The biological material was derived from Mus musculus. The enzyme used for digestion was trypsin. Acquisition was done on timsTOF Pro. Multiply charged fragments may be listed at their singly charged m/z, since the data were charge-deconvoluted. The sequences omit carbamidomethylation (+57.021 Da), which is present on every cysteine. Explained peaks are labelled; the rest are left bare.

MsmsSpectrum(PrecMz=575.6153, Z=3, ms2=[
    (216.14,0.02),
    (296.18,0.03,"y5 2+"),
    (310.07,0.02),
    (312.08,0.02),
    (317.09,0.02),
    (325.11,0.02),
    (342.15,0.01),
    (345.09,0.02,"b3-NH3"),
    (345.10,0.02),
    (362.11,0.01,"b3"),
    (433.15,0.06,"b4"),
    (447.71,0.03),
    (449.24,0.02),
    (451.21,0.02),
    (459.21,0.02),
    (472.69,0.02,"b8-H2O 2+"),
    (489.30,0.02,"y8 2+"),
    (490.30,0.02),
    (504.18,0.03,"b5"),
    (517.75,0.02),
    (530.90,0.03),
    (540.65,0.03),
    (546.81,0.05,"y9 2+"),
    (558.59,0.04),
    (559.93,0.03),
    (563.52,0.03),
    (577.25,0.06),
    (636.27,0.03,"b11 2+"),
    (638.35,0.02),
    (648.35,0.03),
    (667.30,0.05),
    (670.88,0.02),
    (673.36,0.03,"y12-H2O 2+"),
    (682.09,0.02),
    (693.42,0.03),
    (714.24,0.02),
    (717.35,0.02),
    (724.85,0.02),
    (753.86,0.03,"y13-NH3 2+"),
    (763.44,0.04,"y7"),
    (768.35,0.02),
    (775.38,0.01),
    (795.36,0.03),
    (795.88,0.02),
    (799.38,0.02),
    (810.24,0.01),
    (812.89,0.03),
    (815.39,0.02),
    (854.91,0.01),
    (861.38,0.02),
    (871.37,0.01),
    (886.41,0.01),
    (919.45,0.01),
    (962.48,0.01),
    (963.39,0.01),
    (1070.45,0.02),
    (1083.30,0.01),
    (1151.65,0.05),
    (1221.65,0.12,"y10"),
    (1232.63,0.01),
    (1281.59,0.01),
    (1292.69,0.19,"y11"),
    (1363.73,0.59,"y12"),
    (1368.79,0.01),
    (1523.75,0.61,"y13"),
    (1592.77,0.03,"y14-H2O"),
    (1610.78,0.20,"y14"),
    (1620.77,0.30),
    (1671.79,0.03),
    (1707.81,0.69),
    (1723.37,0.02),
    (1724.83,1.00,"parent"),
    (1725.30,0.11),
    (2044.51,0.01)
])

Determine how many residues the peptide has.
The peptide has 15 residues.

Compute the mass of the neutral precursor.
1723.824 Da, calculated as (m/z − 1.00728) × 3.

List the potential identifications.
NSCAAEDK[hydroxyisobutyryl]ATHPLPK
Confidence: 90%
Alternatives: none close

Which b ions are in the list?
b3, b4, b5 and b11.

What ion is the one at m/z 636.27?
m/z 636.27 is labelled b11 2+, which refers to the first 11 residues (NSCAAEDKATH), charge 2+.